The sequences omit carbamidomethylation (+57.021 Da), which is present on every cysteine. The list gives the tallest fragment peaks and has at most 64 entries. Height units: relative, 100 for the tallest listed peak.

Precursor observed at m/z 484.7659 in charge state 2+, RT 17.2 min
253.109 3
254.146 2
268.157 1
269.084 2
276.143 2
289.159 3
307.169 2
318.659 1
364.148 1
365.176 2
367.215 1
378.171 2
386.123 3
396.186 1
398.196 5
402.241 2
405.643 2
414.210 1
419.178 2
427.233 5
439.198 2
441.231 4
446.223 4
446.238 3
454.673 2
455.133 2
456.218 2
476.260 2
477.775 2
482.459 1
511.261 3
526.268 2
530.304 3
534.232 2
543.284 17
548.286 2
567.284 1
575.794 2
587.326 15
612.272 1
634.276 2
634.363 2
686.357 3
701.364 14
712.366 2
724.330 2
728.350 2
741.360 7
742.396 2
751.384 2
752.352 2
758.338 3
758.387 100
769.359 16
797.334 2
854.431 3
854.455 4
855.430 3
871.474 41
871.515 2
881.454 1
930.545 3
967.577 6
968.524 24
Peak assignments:
289.16 y_2
402.24 y_3
530.30 y_4
587.33 y_5
701.36 y_6
758.39 y_7
871.47 y_8
567.28 b_6
741.36 y_7-17
854.46 y_8-17
365.18 b_4-17
476.26 p-17^2
968.52 p
Best hit: PIGNGQLNR, 99%
Mods: none | Elemental formula: C40H69N15O13 | Monoisotopic mass: 967.5199 Da | Precursor mass error: -2.8 ppm | Intensity explained: 60% | Backbone bonds with an ion: 7 of 8 | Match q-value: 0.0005 | From protein: Conserved hypothetical cytosolic protein (CCNA_03401, A0A0H3CET9) | Protein positions: 53-61 | Species: Caulobacter vibrioides | Neutral mass: 967.517 Da | Specificity: one end was not made by the enzyme

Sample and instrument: The sample analysed here came from Caulobacter vibrioides NA1000. Experimental condition: strain: NA1000; medium: PYE. Digestion protease: trypsin. The experiment used timsTOF Pro as its mass spectrometer.